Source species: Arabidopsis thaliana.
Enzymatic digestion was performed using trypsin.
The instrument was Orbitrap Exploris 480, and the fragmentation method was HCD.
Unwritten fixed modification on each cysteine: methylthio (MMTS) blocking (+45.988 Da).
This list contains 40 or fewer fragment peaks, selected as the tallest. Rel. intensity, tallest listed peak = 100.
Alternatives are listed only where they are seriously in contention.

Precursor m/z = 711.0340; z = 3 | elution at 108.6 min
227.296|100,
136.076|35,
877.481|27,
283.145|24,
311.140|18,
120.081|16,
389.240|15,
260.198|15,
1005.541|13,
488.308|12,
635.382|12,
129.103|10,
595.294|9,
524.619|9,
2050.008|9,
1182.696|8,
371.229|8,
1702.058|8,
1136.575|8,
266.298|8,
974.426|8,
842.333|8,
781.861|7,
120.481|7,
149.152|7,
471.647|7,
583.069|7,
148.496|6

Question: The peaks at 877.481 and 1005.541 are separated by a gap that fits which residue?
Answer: The separation is 128.060, consistent with glutamine (Q) at residue mass 128.059.

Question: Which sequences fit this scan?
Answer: YFAGVGVSTLMQNQFVELK
Probability: 0.99

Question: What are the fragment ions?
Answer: 120.081: imm(F) | 129.103: y1-H2O | 136.076: imm(Y) | 260.198: y2 | 283.145: a2 | 311.140: b2 | 371.229: y3-H2O | 389.240: y3 | 488.308: y4 | 595.294: b6 | 635.382: y5 | 877.481: y7 | 1005.541: y8 | 1136.575: y9

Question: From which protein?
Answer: DEAD-box ATP-dependent RNA helicase 13 (RH13, Q93Y39), residues 724 to 742 (shared; other genes: 2).

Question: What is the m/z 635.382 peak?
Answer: The peak at m/z 635.382 belongs to y5, i.e. the last 5 residues (FVELK), charge 1+.

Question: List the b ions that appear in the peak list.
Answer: b2 and b6.